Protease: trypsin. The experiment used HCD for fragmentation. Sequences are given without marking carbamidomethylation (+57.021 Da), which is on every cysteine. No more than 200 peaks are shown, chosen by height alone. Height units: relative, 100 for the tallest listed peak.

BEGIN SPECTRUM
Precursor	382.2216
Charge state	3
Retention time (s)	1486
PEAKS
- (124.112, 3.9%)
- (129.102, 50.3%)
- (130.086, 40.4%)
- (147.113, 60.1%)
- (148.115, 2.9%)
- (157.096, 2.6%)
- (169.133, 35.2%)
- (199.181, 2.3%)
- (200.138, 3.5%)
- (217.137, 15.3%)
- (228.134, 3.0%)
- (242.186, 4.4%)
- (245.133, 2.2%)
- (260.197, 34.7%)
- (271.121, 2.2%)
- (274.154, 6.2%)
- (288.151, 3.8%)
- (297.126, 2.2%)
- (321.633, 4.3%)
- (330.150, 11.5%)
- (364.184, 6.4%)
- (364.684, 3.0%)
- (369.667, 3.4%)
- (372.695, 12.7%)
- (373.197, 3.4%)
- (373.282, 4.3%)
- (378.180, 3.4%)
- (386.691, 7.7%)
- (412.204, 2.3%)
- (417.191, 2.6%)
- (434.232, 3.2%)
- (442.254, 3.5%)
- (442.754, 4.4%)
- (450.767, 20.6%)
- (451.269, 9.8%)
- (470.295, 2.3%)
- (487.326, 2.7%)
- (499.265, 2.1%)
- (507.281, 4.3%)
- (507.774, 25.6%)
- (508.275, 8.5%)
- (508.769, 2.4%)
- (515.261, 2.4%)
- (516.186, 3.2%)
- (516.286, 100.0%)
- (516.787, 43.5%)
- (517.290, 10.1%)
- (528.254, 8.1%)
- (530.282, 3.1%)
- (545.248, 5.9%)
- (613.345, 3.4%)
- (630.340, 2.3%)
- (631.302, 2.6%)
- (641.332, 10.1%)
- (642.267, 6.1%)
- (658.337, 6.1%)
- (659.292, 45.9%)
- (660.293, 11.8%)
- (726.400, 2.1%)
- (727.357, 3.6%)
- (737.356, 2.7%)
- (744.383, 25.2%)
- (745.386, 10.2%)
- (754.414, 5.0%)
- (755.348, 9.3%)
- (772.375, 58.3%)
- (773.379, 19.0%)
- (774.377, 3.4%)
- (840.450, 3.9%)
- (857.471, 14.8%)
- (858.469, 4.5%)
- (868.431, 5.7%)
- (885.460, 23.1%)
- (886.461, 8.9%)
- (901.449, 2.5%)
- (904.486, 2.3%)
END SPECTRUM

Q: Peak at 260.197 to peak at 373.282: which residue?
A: With a residue mass of 113.084, leucine or isoleucine (L/I) matches the gap of 113.085.

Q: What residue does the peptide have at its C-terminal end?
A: Lysine, symbol K.

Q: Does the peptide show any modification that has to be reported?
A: No, none to report.

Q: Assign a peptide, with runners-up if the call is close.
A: LMREQNILK
Chance of being right: 99%

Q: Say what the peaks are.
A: y1-H2O (129.102), y1-NH3 (130.086), y1 (147.113), y1 13C (148.115), NI-CO internal (200.138), a2 (217.137), NI internal (228.134), y2-H2O (242.186), b2 (245.133), y2 (260.197), MR internal (288.151), y3 (373.282), b6-NH3²⁺ (378.180), b6²⁺ (386.691), MRE internal (417.191), b7-H2O²⁺ (434.232), y7-NH3²⁺ (442.254), y7²⁺ (450.767), y7²⁺ 13C (451.269), y4-NH3 (470.295), y4 (487.326), y8-H2O²⁺ (507.281), y8-NH3²⁺ (507.774), y8-NH3²⁺ 13C (508.275), y8²⁺ (516.286), y8²⁺ 13C (516.787), y8²⁺ 13C2 (517.290), REQN internal (528.254), b4 (530.282), MREQ internal (545.248), a5 (630.340), b5 (658.337), a6 (744.383), a6 13C (745.386), b6-NH3 (755.348), b6 (772.375), b6 13C (773.379), b6 13C2 (774.377), a7 (857.471), a7 13C (858.469), b7-NH3 (868.431), b7 (885.460), b7 13C (886.461)

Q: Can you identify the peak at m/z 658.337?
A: m/z 658.337 is labelled b5, which refers to the first 5 residues (LMREQ), charge 1+.

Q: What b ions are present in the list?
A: b2, b4, b5, b6 and b7.

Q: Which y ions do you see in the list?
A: y1, y2, y3, y4, y7 and y8.